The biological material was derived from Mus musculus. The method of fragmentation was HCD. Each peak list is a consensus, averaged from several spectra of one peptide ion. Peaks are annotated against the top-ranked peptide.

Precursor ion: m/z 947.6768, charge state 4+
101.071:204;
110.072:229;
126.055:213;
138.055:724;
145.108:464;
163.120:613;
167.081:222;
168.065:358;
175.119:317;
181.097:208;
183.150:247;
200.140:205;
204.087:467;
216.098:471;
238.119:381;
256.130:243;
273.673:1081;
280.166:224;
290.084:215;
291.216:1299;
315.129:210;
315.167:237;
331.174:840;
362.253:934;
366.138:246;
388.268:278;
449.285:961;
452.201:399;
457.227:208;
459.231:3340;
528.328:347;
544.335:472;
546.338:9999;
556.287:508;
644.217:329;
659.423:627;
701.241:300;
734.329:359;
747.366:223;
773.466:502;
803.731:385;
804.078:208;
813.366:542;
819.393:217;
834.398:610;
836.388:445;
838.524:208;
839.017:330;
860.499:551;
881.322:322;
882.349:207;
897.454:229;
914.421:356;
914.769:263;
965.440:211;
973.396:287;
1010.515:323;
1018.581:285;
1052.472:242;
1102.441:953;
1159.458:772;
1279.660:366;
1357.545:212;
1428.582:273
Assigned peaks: 101.071 = immonium Q, 145.108 = intact tag, 216.098 = int(SQ), 238.119 = int(GPT-H2O), 256.130 = int(GPT), 273.673 = y4 2+, 290.084 = int(C(cam)E), 291.216 = y1, 315.167 = int(SQV), 331.174 = b2, 362.253 = y2, 449.285 = y3, 459.231 = b3, 528.328 = y4-H2O, 546.338 = y4, 556.287 = b4, 644.217 = int(PPC(cam)C(cam)E), 659.423 = y5, 701.241 = int(PPC(cam)C(cam)EG), 773.466 = y6, 813.366 = b6, 860.499 = y7, 973.396 = b7, 1018.581 = y9, 1102.441 = b8, 1159.458 = b9, 1279.660 = y12
Putative IDs: {"(itraq4)-ADQPPC(cam)C(cam)EGPTATC(cam)QS(ph)PISQVSSSASSNIPSAK(itraq4)": 0.65, "(itraq4)-ADQPPC(cam)C(cam)EGPTATC(cam)QSPIS(ph)QVSSSASSNIPSAK(itraq4)": 0.15, "(itraq4)-ADQPPC(cam)C(cam)EGPTAT(ph)C(cam)QSPISQVSSSASSNIPSAK(itraq4)": 0.05}
Protein's organism: Mus musculus